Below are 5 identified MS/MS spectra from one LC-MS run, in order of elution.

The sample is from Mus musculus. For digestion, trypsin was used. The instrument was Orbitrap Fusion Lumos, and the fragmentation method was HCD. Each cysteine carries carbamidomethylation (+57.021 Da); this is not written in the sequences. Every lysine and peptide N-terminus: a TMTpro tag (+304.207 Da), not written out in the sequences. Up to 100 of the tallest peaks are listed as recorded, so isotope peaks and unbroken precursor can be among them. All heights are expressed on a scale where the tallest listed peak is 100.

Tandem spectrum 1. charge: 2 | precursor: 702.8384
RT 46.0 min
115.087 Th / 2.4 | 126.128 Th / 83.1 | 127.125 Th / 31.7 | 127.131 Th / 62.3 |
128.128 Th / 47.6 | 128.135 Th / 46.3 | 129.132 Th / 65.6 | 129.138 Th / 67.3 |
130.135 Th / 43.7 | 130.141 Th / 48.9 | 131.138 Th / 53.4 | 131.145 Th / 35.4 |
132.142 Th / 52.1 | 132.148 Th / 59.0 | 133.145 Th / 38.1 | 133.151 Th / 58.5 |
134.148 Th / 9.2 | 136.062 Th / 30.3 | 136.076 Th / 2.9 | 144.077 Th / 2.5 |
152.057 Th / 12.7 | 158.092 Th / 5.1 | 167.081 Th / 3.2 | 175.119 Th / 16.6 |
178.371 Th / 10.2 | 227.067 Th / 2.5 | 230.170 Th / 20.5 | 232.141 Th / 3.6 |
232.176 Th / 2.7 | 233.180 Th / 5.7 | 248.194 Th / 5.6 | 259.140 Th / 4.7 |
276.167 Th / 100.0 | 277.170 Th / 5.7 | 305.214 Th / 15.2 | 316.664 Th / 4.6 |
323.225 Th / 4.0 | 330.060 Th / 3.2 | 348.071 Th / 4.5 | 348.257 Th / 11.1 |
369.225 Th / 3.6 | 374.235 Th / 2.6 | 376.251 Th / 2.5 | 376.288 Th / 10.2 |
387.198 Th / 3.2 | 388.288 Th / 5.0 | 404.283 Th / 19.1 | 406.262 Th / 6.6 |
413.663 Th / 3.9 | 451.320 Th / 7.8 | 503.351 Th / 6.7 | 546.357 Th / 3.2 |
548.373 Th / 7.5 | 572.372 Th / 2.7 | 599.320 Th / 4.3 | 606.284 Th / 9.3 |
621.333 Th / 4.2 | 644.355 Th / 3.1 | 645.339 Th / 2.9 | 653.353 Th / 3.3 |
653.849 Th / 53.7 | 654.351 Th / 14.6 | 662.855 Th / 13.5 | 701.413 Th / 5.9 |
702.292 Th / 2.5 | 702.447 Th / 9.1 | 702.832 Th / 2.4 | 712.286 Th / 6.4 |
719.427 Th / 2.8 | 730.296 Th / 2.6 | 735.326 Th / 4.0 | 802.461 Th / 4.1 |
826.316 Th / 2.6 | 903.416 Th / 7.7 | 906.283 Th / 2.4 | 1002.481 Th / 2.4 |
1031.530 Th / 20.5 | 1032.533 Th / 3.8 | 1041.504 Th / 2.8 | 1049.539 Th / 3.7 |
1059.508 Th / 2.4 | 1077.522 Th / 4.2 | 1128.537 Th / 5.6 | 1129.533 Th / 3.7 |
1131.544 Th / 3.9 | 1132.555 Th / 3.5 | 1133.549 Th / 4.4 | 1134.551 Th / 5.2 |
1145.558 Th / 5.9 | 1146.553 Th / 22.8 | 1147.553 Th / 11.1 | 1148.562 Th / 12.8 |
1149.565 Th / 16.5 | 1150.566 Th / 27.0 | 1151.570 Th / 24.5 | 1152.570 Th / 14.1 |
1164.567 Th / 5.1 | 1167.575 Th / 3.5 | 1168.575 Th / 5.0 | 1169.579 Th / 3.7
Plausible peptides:
* VVS[+79.9663]ETNDTR (0.98)
Ions assigned:
* 175.119 = y1 +R
* 276.167 = y2 +T
* 606.284 = y5 +TND
* 735.326 = y6 +E
* 404.283 = b1 +V
* 503.351 = b2 +V
* 158.092 = y1-NH3
* 259.140 = y2-NH3
* 903.416 = y8-H3PO4
* 572.372 = b3-H3PO4
* 802.461 = b5-H3PO4
* 1031.530 = b7-H3PO4
* 376.288 = a1
* 653.849 = precursor-H3PO4++
* 305.214 = intact tag
* 126.128 = tag reporter
* 127.125 = tag reporter
* 127.131 = tag reporter
* 128.128 = tag reporter
* 128.135 = tag reporter
* 129.132 = tag reporter
* 129.138 = tag reporter
* 130.135 = tag reporter
* 130.141 = tag reporter
* 131.138 = tag reporter
* 131.145 = tag reporter
* 132.142 = tag reporter
* 132.148 = tag reporter
* 133.145 = tag reporter
* 133.151 = tag reporter
* 134.148 = tag reporter
* 277.170 = y2 M+1
* 654.351 = precursor-H3PO4++ M+1
* 1032.533 = b7-H3PO4 M+1

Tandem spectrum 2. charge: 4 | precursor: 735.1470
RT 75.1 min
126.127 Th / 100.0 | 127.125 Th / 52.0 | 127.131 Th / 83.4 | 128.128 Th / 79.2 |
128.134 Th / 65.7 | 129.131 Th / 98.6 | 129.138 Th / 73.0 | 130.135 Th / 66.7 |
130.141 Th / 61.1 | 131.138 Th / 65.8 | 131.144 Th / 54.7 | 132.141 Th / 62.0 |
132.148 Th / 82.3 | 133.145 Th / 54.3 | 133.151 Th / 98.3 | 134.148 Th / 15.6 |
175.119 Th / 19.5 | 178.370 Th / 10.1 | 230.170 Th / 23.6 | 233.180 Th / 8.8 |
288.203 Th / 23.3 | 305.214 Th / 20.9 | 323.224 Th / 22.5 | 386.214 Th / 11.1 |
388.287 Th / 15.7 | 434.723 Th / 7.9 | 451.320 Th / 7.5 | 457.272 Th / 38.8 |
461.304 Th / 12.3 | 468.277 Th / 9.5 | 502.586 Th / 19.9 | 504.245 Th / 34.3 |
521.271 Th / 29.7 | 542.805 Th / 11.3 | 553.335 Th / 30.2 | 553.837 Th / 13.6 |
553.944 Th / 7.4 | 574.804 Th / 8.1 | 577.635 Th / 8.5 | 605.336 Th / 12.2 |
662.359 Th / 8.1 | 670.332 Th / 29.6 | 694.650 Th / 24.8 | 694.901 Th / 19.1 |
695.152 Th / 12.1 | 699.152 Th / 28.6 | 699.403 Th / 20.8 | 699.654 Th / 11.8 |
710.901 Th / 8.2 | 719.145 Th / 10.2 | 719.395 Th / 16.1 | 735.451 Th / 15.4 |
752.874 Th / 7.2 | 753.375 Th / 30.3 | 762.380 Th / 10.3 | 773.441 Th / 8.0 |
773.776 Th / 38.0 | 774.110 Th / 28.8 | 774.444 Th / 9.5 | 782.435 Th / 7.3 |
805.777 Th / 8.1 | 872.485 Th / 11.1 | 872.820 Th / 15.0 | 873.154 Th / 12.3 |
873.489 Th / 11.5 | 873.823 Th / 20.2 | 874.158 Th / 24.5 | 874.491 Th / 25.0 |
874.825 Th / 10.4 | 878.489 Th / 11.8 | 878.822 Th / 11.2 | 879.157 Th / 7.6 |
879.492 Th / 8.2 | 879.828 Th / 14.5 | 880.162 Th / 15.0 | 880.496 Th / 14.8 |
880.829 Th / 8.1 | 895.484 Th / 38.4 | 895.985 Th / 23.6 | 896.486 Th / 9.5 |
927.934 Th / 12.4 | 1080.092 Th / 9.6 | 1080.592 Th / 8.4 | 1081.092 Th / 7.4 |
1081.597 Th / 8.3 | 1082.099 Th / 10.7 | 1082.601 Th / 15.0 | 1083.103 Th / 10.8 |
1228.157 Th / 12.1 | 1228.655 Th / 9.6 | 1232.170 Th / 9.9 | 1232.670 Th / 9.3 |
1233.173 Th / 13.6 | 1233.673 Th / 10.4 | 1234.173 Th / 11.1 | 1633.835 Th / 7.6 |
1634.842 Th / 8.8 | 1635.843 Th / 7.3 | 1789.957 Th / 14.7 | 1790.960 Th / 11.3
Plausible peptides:
* M[+15.9949]S[+79.9663]PKPELTEDQKQEIR (0.99)
Ions assigned:
* 175.119 = y1 +R
* 288.203 = y2 +I
* 553.335 = y6++
* 782.435 = y10++
* 1789.957 = y12 +PE
* 895.484 = y12++
* 773.776 = y14+++ +PK
* 574.804 = b4++
* 521.271 = b2-H3PO4
* 719.145 = precursor-CH4SO++++
* 305.214 = intact tag
* 126.127 = tag reporter
* 127.125 = tag reporter
* 127.131 = tag reporter
* 128.128 = tag reporter
* 128.134 = tag reporter
* 129.131 = tag reporter
* 129.138 = tag reporter
* 130.135 = tag reporter
* 130.141 = tag reporter
* 131.138 = tag reporter
* 131.144 = tag reporter
* 132.141 = tag reporter
* 132.148 = tag reporter
* 133.145 = tag reporter
* 133.151 = tag reporter
* 134.148 = tag reporter
* 553.837 = y6++ M+1
* 719.395 = precursor-CH4SO++++ M+1
* 774.110 = y14+++ M+1
* 774.444 = y14+++ M+2
* 895.985 = y12++ M+1
* 896.486 = y12++ M+2
* 1790.960 = y12 M+1

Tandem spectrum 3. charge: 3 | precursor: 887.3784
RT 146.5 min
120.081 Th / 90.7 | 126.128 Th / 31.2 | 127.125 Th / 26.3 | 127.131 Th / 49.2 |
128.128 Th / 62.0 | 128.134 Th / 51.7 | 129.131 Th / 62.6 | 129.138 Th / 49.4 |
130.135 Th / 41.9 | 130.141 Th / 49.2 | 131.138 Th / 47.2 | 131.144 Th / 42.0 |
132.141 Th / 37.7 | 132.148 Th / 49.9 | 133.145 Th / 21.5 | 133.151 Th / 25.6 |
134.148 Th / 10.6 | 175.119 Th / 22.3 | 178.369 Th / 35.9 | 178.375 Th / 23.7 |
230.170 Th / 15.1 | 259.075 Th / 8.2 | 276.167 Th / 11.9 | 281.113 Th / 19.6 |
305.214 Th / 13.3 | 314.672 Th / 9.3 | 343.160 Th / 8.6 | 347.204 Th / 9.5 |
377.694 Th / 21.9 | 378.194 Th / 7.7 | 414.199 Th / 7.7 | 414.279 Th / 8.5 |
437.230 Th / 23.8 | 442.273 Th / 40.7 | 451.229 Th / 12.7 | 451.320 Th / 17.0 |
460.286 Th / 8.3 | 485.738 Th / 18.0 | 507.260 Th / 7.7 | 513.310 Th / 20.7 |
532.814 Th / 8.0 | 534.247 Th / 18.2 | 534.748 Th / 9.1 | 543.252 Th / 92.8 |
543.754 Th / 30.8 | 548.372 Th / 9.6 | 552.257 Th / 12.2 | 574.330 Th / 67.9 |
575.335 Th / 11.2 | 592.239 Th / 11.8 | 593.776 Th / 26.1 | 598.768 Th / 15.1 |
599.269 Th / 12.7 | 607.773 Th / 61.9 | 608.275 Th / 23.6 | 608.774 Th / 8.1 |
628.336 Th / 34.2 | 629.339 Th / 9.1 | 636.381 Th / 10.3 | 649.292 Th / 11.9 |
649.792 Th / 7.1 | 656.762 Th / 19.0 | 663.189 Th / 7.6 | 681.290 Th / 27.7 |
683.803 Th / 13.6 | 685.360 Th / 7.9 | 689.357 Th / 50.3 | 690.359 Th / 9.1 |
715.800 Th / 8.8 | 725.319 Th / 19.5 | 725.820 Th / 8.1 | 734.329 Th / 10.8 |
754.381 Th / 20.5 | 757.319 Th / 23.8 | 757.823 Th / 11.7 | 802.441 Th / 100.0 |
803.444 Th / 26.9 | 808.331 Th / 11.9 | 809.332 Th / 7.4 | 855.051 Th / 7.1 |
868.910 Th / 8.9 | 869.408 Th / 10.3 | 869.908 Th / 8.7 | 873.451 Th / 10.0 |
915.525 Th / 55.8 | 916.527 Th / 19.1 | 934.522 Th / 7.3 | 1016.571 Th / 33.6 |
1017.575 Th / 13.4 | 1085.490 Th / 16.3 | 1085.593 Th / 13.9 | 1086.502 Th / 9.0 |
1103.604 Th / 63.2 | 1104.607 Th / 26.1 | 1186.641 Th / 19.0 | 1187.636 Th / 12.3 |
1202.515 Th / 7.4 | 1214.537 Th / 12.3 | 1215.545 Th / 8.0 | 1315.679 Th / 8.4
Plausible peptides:
* HADGS[+79.9663]FS[+79.9663]DEM[+15.9949]STILDNLATR (0.99)
Ions assigned:
* 175.119 = y1 +R
* 276.167 = y2 +T
* 347.204 = y3 +A
* 460.286 = y4 +L
* 574.330 = y5 +N
* 689.357 = y6 +D
* 802.441 = y7 +L
* 915.525 = y8 +I
* 1016.571 = y9 +T
* 1103.604 = y10 +S
* 442.273 = b1 +H
* 513.310 = b2 +A
* 628.336 = b3 +D
* 314.672 = b3++
* 685.360 = b4 +G
* 1085.593 = y10-H2O
* 1186.641 = y11-CH4SO
* 1315.679 = y12-CH4SO
* 754.381 = b5-H3PO4
* 377.694 = b5-H3PO4++
* 451.229 = b6-H3PO4++
* 592.239 = b8-H3PO4++
* 656.762 = b9-H3PO4++
* 414.279 = a1
* 343.160 = int LDN
* 414.199 = int DNLA
* 120.081 = immonium F
* 305.214 = intact tag
* 126.128 = tag reporter
* 127.125 = tag reporter
* 127.131 = tag reporter
* 128.128 = tag reporter
* 128.134 = tag reporter
* 129.131 = tag reporter
* 129.138 = tag reporter
* 130.135 = tag reporter
* 130.141 = tag reporter
* 131.138 = tag reporter
* 131.144 = tag reporter
* 132.141 = tag reporter
* 132.148 = tag reporter
* 133.145 = tag reporter
* 133.151 = tag reporter
* 134.148 = tag reporter
* 378.194 = b5-H3PO4++ M+1
* 575.335 = y5 M+1
* 629.339 = b3 M+1
* 690.359 = y6 M+1
* 803.444 = y7 M+1
* 916.527 = y8 M+1
* 1017.575 = y9 M+1
* 1104.607 = y10 M+1
* 1187.636 = y11-CH4SO M+1

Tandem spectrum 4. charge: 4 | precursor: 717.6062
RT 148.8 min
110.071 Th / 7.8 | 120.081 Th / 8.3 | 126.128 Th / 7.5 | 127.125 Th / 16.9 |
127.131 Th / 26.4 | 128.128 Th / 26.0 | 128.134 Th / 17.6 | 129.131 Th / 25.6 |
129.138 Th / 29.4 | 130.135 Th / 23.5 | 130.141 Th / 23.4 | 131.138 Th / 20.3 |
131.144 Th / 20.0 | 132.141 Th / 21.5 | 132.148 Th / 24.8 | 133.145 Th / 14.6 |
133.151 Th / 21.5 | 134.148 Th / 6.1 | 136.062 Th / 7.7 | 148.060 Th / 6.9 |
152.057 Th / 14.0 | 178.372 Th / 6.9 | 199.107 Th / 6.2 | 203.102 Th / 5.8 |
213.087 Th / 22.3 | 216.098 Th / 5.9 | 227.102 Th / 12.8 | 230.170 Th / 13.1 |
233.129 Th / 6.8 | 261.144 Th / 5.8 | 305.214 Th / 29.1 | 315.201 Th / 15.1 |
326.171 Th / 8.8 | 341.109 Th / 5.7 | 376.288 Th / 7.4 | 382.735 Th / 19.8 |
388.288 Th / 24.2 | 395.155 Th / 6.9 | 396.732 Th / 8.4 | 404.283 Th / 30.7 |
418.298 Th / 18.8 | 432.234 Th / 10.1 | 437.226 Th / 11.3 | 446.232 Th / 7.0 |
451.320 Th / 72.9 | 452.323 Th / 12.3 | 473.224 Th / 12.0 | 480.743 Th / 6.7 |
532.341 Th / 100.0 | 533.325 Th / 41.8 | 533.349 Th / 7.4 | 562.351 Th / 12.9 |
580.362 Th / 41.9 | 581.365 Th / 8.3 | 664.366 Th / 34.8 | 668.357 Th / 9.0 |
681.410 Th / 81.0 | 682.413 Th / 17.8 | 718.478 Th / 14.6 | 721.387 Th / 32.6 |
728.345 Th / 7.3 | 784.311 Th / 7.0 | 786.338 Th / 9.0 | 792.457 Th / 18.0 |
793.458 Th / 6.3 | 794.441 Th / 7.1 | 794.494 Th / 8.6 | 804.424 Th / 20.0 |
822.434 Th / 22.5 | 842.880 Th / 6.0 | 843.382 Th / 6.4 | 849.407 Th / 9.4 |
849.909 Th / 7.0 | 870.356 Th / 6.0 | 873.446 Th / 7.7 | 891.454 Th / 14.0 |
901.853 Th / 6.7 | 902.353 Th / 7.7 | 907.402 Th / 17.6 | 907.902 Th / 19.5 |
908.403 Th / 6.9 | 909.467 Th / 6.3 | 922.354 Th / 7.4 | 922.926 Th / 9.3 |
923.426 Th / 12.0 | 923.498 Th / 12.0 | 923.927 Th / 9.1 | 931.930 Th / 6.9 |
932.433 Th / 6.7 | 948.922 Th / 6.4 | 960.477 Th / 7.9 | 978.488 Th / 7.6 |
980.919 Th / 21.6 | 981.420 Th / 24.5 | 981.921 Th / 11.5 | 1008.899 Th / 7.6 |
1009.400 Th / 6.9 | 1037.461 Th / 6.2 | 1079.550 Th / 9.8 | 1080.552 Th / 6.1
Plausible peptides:
* INPYMSS[+79.9663]PCHIEM[+15.9949]ILTEK (0.85)
* INPYMS[+79.9663]SPCHIEM[+15.9949]ILTEK (0.15)
Too few site-determining ions to place the modification firmly.
Ions assigned for the first candidate:
* 451.320 = y1 +K
* 580.362 = y2 +E
* 681.410 = y3 +T
* 794.494 = y4 +L
* 418.298 = b1 +I
* 532.341 = b2 +N
* 792.457 = b4 +PY
* 923.498 = b5 +M
* 786.338 = b10++
* 842.880 = b11++ +I
* 907.402 = b12++ +E
* 980.919 = b13++ +M[+15.9949]
* 1037.461 = b14++ +I
* 562.351 = y2-H2O
* 1079.550 = b7-H3PO4
* 931.930 = b13-H3PO4++
* 784.311 = int PCHIEM[+15.9949]
* 110.071 = immonium H
* 305.214 = intact tag
* 126.128 = tag reporter
* 127.125 = tag reporter
* 127.131 = tag reporter
* 128.128 = tag reporter
* 128.134 = tag reporter
* 129.131 = tag reporter
* 129.138 = tag reporter
* 130.135 = tag reporter
* 130.141 = tag reporter
* 131.138 = tag reporter
* 131.144 = tag reporter
* 132.141 = tag reporter
* 132.148 = tag reporter
* 133.145 = tag reporter
* 133.151 = tag reporter
* 134.148 = tag reporter
* 452.323 = y1 M+1
* 533.349 = b2 M+1
* 581.365 = y2 M+1
* 682.413 = y3 M+1
* 793.458 = b4 M+1
* 843.382 = b11++ M+1
* 907.902 = b12++ M+1
* 908.403 = b12++ M+2
* 932.433 = b13-H3PO4++ M+1
* 981.420 = b13++ M+1
* 981.921 = b13++ M+2
* 1080.552 = b7-H3PO4 M+1

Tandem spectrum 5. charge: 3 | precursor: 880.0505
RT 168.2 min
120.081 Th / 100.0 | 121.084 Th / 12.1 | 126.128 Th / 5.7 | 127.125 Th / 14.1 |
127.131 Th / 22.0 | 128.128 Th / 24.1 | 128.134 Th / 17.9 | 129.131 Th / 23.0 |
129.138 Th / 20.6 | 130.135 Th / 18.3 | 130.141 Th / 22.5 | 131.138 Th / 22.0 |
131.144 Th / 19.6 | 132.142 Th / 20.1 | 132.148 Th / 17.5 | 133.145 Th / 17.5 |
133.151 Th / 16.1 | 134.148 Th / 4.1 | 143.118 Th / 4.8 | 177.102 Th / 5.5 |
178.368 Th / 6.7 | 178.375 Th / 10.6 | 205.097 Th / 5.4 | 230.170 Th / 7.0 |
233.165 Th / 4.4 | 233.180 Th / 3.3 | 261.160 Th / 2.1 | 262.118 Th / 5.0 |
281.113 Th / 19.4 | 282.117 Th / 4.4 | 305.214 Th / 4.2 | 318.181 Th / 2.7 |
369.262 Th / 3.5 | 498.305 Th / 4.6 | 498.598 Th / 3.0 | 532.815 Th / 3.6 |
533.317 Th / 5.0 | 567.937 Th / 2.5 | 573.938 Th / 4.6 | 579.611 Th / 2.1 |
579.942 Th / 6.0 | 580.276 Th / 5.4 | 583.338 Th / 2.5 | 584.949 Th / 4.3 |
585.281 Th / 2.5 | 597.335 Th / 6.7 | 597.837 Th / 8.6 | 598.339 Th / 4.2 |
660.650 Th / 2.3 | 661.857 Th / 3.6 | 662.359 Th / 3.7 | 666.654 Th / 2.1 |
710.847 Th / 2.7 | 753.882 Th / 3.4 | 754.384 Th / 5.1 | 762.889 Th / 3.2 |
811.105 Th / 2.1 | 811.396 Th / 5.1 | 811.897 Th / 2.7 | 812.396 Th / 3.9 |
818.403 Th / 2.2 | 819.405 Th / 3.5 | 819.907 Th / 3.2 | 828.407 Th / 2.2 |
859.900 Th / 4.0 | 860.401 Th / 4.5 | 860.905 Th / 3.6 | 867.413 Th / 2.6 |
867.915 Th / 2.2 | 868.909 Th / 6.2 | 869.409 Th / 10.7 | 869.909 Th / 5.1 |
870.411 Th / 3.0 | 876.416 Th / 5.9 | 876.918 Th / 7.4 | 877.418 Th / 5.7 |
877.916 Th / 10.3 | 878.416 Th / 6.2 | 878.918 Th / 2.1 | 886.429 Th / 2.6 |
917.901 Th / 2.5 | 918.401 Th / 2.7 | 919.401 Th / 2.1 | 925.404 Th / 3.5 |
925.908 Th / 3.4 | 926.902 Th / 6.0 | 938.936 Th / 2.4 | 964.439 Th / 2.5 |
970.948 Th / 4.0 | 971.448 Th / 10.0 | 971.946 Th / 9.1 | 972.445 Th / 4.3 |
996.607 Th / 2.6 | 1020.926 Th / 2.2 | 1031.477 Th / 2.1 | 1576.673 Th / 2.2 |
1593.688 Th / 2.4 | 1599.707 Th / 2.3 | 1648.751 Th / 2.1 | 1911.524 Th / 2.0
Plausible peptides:
* KEES[+79.9663]EESDDDMGFGLFD (0.99)
Ions assigned:
* 281.113 = y2 +FD
* 369.262 = b1++ +K
* 498.305 = b3++ +EE
* 710.847 = b6++ +S[+79.9663]EE
* 926.902 = b10++
* 1020.926 = b12++ +MG
* 532.815 = b4-H3PO4++
* 597.335 = b5-H3PO4++
* 661.857 = b6-H3PO4++
* 762.889 = b8-H3PO4++
* 877.916 = b10-H3PO4++
* 917.901 = b10-H2O++
* 262.118 = int GFG
* 318.181 = int FGL
* 120.081 = immonium F
* 305.214 = intact tag
* 126.128 = tag reporter
* 127.125 = tag reporter
* 127.131 = tag reporter
* 128.128 = tag reporter
* 128.134 = tag reporter
* 129.131 = tag reporter
* 129.138 = tag reporter
* 130.135 = tag reporter
* 130.141 = tag reporter
* 131.138 = tag reporter
* 131.144 = tag reporter
* 132.142 = tag reporter
* 132.148 = tag reporter
* 133.145 = tag reporter
* 133.151 = tag reporter
* 134.148 = tag reporter
* 121.084 = immonium F M+1
* 282.117 = y2 M+1
* 597.837 = b5-H3PO4++ M+1
* 598.339 = b5-H3PO4++ M+2
* 662.359 = b6-H3PO4++ M+1
* 878.416 = b10-H3PO4++ M+1
* 878.918 = b10-H3PO4++ M+2
* 918.401 = b10-H2O++ M+1